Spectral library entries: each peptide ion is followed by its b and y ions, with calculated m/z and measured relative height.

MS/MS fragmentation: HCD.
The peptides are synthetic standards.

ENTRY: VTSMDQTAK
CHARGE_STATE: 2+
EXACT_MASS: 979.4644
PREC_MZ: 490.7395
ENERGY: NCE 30
m/z          int          assignment
147.113      11           y1
201.123      26           b2
218.150      5            y2
319.198      4            y3
447.256      9            y4
562.283      17           y5
693.324      17           y6
780.356      100          y7
881.403      38           y8

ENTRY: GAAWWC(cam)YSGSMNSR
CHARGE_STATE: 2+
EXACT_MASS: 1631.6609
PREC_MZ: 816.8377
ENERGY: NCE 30
m/z          int          assignment
129.066      5            b2
175.119      8            y1
200.103      9            b3
262.151      2            y2
376.194      6            y3
386.182      17           b4
507.234      5            y4
572.262      7            b5
594.266      5            y5
624.250      3            y10++
651.288      21           y6
738.320      38           y7
901.383      48           y8
1061.414     100          y9
1247.493     64           y10
1433.573     3            y11

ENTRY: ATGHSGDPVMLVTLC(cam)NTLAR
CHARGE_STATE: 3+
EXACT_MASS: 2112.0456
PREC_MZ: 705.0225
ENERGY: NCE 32
m/z          int          assignment
175.119      18           y1
246.156      8            y2
411.691      8            b9++
477.211      26           b10++
533.753      16           b11++
574.331      21           y5
626.253      31           b7
723.306      5            b8
734.361      88           y6
822.374      59           b9
847.445      44           y7
948.493      100          y8
953.415      70           b10
1047.562     28           y9
1066.499     30           b11
1160.646     15           y10
1291.686     5            y11

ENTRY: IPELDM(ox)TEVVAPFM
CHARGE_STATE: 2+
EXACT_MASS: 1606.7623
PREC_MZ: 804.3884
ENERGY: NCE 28
m/z          int          assignment
297.127      16           y2
394.180      100          y3
465.217      21           y4
945.423      7            b8
1044.492     24           b9
1143.560     22           b10
1214.597     41           b11

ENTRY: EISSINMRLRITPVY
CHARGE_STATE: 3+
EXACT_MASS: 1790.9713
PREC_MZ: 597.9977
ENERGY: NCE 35
m/z          int          assignment
182.081      49           y1
243.134      6            b2
281.150      1            y2
330.166      1            b3
378.202      5            y3
479.250      1            y4
509.314      1            y8++
574.834      1            y9++
592.334      2            y5
600.830      1            b10++
631.856      7            y10++
688.398      8            y11++
707.895      2            b12++
731.914      18           y12++
748.435      1            y6
756.422      1            b13++
775.430      100          y13++
805.956      3            b14++
831.972      3            y14++
861.519      1            y7

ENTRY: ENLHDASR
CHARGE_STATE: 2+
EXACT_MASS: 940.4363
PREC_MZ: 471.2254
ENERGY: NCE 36
m/z          int          assignment
175.119      57           y1
244.093      32           b2
262.151      4            y2
293.141      70           y5++
333.188      71           y3
349.683      5            y6++
448.215      100          y4
585.274      67           y5
698.358      25           y6
812.401      5            y7

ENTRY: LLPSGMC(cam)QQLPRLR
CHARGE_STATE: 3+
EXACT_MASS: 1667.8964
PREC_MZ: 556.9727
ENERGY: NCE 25
m/z          int          assignment
175.119      1            y1
227.175      11           b2
288.203      1            y2
324.228      1            b3
391.753      1            y6++
455.783      1            y7++
535.798      2            y8++
541.357      1            y4
601.318      1            y9++
629.829      11           y10++
673.345      16           y11++
691.358      1            b12++
721.871      100          y12++
759.353      1            b7
778.413      1            y13++

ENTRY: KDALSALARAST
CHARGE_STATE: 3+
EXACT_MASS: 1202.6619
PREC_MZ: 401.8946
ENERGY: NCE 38
m/z          int          assignment
120.066      27           y1
244.129      21           b2
258.145      26           b5++
315.166      20           b3
428.250      10           b4
434.236      15           y4
499.293      6            b10++
505.273      100          y5
515.282      9            b5
586.320      13           b6
618.357      42           y6
689.394      12           y7

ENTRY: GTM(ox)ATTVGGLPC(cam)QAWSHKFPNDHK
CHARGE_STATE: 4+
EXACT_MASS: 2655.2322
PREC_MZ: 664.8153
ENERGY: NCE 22
m/z          int          assignment
147.113      2            y1
159.076      3            b2
284.172      10           y2
306.112      10           b3
377.149      8            b4
478.197      7            b5
584.607      75           y14+++
622.302      2            y15+++
641.309      8            y16+++
660.316      71           y17+++
678.313      4            b7
693.339      22           y18+++
727.022      12           y19+++
735.334      3            b8
747.865      3            y12++
760.704      21           y20+++
784.383      24           y21+++
792.356      17           b9
833.395      9            y22+++
876.407      100          y14++
905.440      6            b10
961.460      4            y16++
989.971      18           y17++
1039.505     4            y18++

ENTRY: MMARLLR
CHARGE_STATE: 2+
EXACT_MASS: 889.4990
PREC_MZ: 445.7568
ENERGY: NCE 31
m/z          int          assignment
175.119      100          y1
263.088      27           b2
279.198      3            y4++
288.203      8            y2
302.159      1            b5++
314.716      11           y5++
334.125      4            b3
380.237      13           y6++
401.287      22           y3
490.226      20           b4
603.311      19           b5
628.425      5            y5
716.395      42           b6
759.466      5            y6

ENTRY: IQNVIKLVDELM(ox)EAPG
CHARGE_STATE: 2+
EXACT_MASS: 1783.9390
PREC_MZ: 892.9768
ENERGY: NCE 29
m/z          int          assignment
173.092      100          y2
242.150      18           b2
244.129      11           y3
356.193      11           b3
373.172      1            y4
455.261      18           b4
568.345      9            b5
576.835      6            b10++
633.377      7            b11++
696.440      3            b6
706.895      7            b12++
715.384      1            y13++
771.416      8            b13++
806.934      2            b14++
809.524      7            b7
908.593      13           b8
1023.620     7            b9
1152.662     10           b10
1217.608     1            y11
1265.746     10           b11
1330.692     1            y12
1412.782     1            b12
1541.824     4            b13
1543.804     1            y14
1612.861     15           b14

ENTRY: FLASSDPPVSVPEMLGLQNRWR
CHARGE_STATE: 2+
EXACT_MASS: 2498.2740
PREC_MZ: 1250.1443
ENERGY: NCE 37
m/z          int          assignment
175.119      8            y1
261.160      5            b2
361.198      3            y2
700.367      6            y11++
891.478      11           y15++
929.506      2            y7
940.004      100          y16++
1173.631     3            y9
1399.726     8            y11
1585.827     2            y13

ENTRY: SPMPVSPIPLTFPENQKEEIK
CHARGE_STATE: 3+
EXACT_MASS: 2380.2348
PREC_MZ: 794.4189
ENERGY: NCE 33
m/z          int          assignment
147.113      21           y1
185.092      66           b2
260.197      19           y2
316.133      19           b3
389.239      6            y3
413.185      7            b4
512.254      13           b5
518.282      9            y4
557.791      58           y9++
599.286      11           b6
631.325      12           y10++
646.377      7            y5
681.849      10           y11++
696.339      7            b7
786.917      76           y13++
809.423      56           b8
843.459      6            y14++
888.479      21           y7
891.985      11           y15++
935.501      23           y16++
1017.521     12           y8
1033.562     15           y18++
1114.574     100          y9
1261.642     24           y10
1362.690     20           y11
1572.827     37           y13

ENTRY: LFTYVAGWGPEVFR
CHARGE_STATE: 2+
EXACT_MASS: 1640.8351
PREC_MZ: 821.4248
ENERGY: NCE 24
m/z          int          assignment
175.119      8            y1
261.160      13           b2
362.207      8            b3
624.339      14           b5
647.351      28           y5
691.349      11           y12++
704.373      68           y6
890.452      26           y7
947.473      90           y8
1018.510     100          y9
1117.579     28           y10
1381.690     9            y12